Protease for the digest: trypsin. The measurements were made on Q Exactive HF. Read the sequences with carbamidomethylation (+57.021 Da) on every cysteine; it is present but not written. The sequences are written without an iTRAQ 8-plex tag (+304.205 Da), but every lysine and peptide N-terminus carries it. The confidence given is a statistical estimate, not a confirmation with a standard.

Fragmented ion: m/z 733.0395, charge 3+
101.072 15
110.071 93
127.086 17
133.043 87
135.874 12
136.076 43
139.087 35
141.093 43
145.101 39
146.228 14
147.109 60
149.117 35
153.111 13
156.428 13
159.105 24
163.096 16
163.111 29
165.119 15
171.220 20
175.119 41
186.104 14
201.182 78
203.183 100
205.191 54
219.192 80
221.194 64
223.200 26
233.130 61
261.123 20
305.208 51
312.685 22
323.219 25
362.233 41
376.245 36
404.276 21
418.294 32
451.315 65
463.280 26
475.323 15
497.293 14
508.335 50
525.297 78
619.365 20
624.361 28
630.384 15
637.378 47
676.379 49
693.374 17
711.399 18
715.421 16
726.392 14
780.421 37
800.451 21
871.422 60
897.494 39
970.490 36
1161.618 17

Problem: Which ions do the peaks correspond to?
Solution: immonium C(cam) 133.043, immonium Y 136.076, cleaved tag 305.208, b1+ 362.233, y1+ 451.315, y2+ 508.335, b2+ 525.297, y3-H2O+ 619.365, b3+ 624.361, y3+ 637.378, b4+ 711.399, b5+ 871.422, y5+ 897.494, b6+ 970.490

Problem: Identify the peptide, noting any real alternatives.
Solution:
* GYVSCVLGCPYEGK, probability 0.99

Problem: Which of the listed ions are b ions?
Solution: b1, b2, b3, b4, b5 and b6.

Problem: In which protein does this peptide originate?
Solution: Hydroxymethylglutaryl-CoA lyase, mitochondrial (HMGCL, A0A8C2SJ63), residues 191 to 204.

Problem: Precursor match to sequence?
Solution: We calculate m/z 733.0462, so the error is -9.2 ppm.